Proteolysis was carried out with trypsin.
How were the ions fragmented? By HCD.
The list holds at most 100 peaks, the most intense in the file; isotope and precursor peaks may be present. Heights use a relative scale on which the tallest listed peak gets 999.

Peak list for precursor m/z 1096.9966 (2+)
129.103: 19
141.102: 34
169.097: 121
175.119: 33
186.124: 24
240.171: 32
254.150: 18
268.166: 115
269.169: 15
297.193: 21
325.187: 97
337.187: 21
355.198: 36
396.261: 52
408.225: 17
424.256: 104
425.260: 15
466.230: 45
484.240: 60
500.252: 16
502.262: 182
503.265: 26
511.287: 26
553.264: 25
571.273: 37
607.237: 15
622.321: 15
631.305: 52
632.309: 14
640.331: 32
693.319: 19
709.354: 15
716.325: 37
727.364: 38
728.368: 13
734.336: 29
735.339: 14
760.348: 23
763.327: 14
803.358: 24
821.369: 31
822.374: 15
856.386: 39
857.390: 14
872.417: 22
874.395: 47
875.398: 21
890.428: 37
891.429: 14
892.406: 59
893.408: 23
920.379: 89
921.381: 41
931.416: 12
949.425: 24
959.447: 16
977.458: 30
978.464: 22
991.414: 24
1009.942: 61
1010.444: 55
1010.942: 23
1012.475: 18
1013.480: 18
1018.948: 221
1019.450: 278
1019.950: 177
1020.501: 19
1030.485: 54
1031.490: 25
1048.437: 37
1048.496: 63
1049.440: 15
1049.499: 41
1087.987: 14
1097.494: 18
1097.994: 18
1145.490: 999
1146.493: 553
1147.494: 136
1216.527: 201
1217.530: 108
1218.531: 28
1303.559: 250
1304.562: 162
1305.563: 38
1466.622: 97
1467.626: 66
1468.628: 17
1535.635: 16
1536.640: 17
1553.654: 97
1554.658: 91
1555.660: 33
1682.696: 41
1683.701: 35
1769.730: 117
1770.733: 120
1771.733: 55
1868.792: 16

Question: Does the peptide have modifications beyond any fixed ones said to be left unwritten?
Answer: Yes, report carbamidomethylation on C15.

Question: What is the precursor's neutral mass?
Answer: From (m/z − 1.00728) × 2 we get 2191.979 Da.

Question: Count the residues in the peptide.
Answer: 21 residues.

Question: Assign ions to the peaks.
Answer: 175.119 = y1 | 502.262 = y4 | 631.305 = y5 | 760.348 = y6 | 920.379 = y7 | 991.414 = y8 | 1048.437 = y9 | 1145.490 = y10 | 1216.527 = y11 | 1303.559 = y12 | 1466.622 = y13 | 1553.654 = y14 | 1682.696 = y15 | 1769.730 = y16 | 1868.792 = y17 | 1018.948 = y19²⁺ | 254.150 = b3 | 325.187 = b4 | 424.256 = b5 | 511.287 = b6 | 640.331 = b7 | 727.364 = b8 | 890.428 = b9 | 977.458 = b10 | 1048.496 = b11 | 1535.635 = y14-H2O | 1536.640 = y14-NH3 | 1009.942 = y19-H2O²⁺ | 622.321 = b7-H2O | 709.354 = b8-H2O | 872.417 = b9-H2O | 959.447 = b10-H2O | 1030.485 = b11-H2O | 129.103 = a2 | 297.193 = a4 | 396.261 = a5 | 1020.501 = a11 | 1087.987 = precursor-H2O²⁺ | 141.102 = int PA-CO | 169.097 = int PA | 268.166 = int VPA | 355.198 = int PAVS | 484.240 = int PAVSE | 571.273 = int PAVSES | 269.169 = int VPA isotope | 425.260 = b5 isotope | 503.265 = y4 isotope | 632.309 = y5 isotope | 728.368 = b8 isotope | 891.429 = b9 isotope | 921.381 = y7 isotope | 978.464 = b10 isotope | 1010.444 = y19-H2O²⁺ isotope | 1010.942 = y19-H2O²⁺ 2nd isotope | 1019.450 = y19²⁺ isotope | 1019.950 = y19²⁺ 2nd isotope | 1031.490 = b11-H2O isotope | 1049.440 = y9 isotope | 1049.499 = b11 isotope | 1146.493 = y10 isotope | 1147.494 = y10 2nd isotope | 1217.530 = y11 isotope | 1218.531 = y11 2nd isotope | 1304.562 = y12 isotope | 1305.563 = y12 2nd isotope | 1467.626 = y13 isotope | 1468.628 = y13 2nd isotope | 1554.658 = y14 isotope | 1555.660 = y14 2nd isotope | 1683.701 = y15 isotope | 1770.733 = y16 isotope | 1771.733 = y16 2nd isotope

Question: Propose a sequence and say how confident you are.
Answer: GVPAVSESYSAPGAC(+57.02)EEPTER, probability 0.99